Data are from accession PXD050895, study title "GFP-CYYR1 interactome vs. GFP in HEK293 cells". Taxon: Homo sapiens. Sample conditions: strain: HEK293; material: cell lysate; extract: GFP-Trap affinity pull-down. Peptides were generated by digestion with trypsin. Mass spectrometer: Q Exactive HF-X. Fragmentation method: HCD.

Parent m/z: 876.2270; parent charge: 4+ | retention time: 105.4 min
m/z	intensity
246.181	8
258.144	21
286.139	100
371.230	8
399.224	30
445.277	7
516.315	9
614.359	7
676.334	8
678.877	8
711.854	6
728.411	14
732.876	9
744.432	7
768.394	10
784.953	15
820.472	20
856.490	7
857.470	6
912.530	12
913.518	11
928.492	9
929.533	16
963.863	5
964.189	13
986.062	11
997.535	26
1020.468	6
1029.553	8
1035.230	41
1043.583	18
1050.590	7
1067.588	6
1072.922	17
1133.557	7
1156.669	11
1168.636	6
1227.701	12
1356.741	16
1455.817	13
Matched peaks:
* 286.14 = b3
* 1035.23 = y30+++
* 399.22 = b4
* 997.54 = y29+++
* 258.14 = a3
* 820.47 = y16++
* 1043.58 = y10
* 1072.92 = y31+++
* 929.53 = y9
* 1356.74 = y13
* 784.95 = y15++
* 728.41 = y14++
* 964.19 = y28+++ isotope
* 1455.82 = y14
* 912.53 = y18++
* 1227.70 = y12
* 986.06 = y19++
* 1156.67 = y11
* 913.52 = b9
* 516.32 = y5
* 246.18 = y2
* 678.88 = y13++
* 371.23 = a4
* 744.43 = y7
* 445.28 = y4
* 1050.59 = y20++
* 614.36 = y12++
* 856.49 = b8
* 1067.59 = b11
* 1168.64 = b12
* 963.86 = y28+++
Ranked matches:
- DGLILTSRGPGTSFEFALAIVEALNGKEVAAQVK	near certain
Calculated mass: 3500.8879 Da
Error: -2.6 ppm
Bonds covered: 23 of 33
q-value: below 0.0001
From protein: Parkinson disease protein 7 (PARK7, Q99497)
Organism: Homo sapiens
Measured neutral mass: 3500.879 Da
Residues the ladder does not order: D1-L3, S7-R8, P10-G11, S13-F14, A17-L18, G26-K27, E28-V29, A31-Q32, V33-K34